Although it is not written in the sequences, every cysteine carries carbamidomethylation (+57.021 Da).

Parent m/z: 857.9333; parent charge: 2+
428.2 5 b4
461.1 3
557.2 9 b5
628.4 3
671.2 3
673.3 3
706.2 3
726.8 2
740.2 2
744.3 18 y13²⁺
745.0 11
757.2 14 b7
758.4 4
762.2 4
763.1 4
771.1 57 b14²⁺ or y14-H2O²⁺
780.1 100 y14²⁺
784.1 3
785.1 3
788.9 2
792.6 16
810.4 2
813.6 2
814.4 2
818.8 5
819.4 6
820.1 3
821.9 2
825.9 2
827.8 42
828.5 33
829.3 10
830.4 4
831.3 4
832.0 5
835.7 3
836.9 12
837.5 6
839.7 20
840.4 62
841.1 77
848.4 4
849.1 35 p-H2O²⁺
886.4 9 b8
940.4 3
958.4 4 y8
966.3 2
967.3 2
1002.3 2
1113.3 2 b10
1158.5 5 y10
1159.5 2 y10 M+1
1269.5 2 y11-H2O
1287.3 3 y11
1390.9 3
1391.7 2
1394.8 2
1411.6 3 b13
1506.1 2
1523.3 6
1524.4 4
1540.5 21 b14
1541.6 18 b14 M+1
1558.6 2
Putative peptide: RAAEEAEEARVQAER [very strong, 99%]
PTMs: none
Precursor mass error: +7.4 ppm
Neutral mass: 1713.852 Da
Order not shown by the fragments: A3-E4, A6-E7, A9-R10, V11-A13

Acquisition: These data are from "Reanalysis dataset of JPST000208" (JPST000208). Source organism: Homo sapiens. The sample: material: cultured cells; health: colorectal cancer; mixed cell lines: SW480 (non-metastatic) and SW620 (metastatic). Peptides were produced with trypsin as the protease. The instrument was LTQ Orbitrap Velos. The fragment scans are low resolution (about ±0.5 m/z).